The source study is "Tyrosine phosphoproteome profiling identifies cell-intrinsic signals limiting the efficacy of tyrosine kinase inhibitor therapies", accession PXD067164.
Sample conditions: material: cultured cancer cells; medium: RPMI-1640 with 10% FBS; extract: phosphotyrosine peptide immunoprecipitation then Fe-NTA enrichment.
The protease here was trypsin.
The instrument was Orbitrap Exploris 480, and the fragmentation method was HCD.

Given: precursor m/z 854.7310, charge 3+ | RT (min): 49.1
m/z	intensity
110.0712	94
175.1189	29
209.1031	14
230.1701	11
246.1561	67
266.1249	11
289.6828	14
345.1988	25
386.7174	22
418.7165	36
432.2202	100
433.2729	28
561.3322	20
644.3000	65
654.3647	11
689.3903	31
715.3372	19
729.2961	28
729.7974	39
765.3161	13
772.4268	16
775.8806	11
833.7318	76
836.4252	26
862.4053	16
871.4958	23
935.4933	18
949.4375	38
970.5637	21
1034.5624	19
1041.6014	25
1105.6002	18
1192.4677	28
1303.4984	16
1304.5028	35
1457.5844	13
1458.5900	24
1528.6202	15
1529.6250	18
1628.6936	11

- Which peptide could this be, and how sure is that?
  [+304.2071]-QQQM[+15.9949]VVAHQY[+79.9663]SFAPDGEAR
Match probability: 99%

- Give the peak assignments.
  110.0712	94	imm. H
175.1189	29	y1
209.1031	14	int. AH
230.1701	11	none
246.1561	67	y2
266.1249	11	int. HQ
289.6828	14	none
345.1988	25	none
386.7174	22	none
418.7165	36	none
432.2202	100	y4
433.2729	28	b1
561.3322	20	b2
644.3000	65	y6
654.3647	11	none
689.3903	31	b3
715.3372	19	y7
729.2961	28	y12^2
729.7974	39	y12^2 iso1
765.3161	13	none
772.4268	16	b4-CH4SO
775.8806	11	none
833.7318	76	none
836.4252	26	b4
862.4053	16	y8
871.4958	23	b5-CH4SO
935.4933	18	b5
949.4375	38	y9
970.5637	21	b6-CH4SO
1034.5624	19	b6
1041.6014	25	b7-CH4SO
1105.6002	18	b7
1192.4677	28	y10
1303.4984	16	y11-NH3
1304.5028	35	none
1457.5844	13	y12
1458.5900	24	none
1528.6202	15	y13
1529.6250	18	y13 iso1
1628.6936	11	none

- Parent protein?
  Tensin-3 (TNS3, Q68CZ2), residues 592 to 610.

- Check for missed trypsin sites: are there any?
  No.

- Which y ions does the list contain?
  y1, y2, y4, y6, y7, y8, y9, y10, y12 and y13.